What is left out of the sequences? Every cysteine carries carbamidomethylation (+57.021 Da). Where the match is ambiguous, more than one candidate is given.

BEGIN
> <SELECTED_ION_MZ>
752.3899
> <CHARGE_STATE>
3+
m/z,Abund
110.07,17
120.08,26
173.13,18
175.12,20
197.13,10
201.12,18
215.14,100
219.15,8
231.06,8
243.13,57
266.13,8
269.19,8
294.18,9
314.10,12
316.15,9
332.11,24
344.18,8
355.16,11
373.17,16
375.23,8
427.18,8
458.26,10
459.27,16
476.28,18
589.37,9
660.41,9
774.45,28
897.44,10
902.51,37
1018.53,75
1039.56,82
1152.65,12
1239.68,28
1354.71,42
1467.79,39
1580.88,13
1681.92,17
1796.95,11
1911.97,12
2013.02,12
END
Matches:
1) IETN(deam)DTLLDSIHQNAITSIR, 95%
Mods: deamidation on N4
Elemental formula: C95H159N27O36
Theoretical neutral mass: 2254.1441 Da
Protein match: Actin-related protein 2/3 complex subunit (arpc40, H9CTT0)
Neutral mass: 2254.148 Da
Order not shown by the fragments: I1-E2, S18-I19
Fragment ions: 110.07 -> imm. H; 173.13 -> int. SI-CO; 175.12 -> y1; 201.12 -> int. SI; 215.14 -> a2; 231.06 -> int. N(deam)D; 243.13 -> b2; 266.13 -> int. HQ; 314.10 -> int. TN(deam)D-H2O; 316.15 -> int. LDS; 332.11 -> int. TN(deam)D; 344.18 -> b3; 375.23 -> y3; 476.28 -> y4; 589.37 -> y5; 660.41 -> y6; 774.45 -> y7; 902.51 -> y8; 1039.56 -> y9; 1152.65 -> y10; 1239.68 -> y11; 1354.71 -> y12; 1467.79 -> y13; 1580.88 -> y14; 1681.92 -> y15; 1796.95 -> y16; 1911.97 -> y17; 2013.02 -> y18

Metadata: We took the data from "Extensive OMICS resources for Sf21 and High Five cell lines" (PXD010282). The study's record names Spodoptera frugiperda and Trichoplusia ni. The sample: strain: Sf21; material: cells; extract: tryptic peptides, high pH reversed-phase prefractionated; method: MaxQuant Andromeda peak list, HCD FTMS. The enzyme used for digestion was trypsin. Charge deconvolution was applied to those fragments whose charge was readable.